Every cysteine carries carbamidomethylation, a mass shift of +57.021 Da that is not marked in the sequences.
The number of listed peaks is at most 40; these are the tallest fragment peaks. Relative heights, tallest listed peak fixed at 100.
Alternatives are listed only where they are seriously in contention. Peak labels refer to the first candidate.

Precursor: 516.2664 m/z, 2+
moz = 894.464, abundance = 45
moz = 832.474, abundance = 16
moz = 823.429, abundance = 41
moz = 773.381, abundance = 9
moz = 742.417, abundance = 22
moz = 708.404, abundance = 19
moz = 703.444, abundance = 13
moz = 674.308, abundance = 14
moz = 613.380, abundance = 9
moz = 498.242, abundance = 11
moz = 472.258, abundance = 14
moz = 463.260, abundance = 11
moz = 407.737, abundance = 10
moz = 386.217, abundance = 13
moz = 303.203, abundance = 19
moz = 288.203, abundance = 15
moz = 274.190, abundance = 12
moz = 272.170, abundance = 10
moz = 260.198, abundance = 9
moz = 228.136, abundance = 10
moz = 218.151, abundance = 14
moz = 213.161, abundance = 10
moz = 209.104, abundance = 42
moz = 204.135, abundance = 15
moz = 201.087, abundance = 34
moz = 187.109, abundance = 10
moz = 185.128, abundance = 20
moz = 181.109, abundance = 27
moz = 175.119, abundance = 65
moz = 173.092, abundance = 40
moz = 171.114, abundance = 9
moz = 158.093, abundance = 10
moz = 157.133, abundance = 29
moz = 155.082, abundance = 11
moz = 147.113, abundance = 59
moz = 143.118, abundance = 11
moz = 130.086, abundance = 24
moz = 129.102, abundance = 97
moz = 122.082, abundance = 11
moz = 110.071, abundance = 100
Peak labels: 110.07 imm(H); 158.09 y1-17; 175.12 y1; 181.11 a2; 209.10 b2; 708.40 y5; 823.43 y6; 894.46 y7
Interpretation: HADKYIER 95%
Modified residues: none; Formula: C45H70N14O14; Calculated monoisotopic mass: 1030.5196 Da; Error: -1.3 ppm; Intensity explained: 36%; Cleavages seen: 4 of 7; Residues the ladder does not order: K4-E7

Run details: Sample conditions: organism: human gut metagenome; material: feces (ex vivo cultured gut microbiota). Enzymatic digestion was performed using trypsin. Setup: Orbitrap Exploris 480, HCD.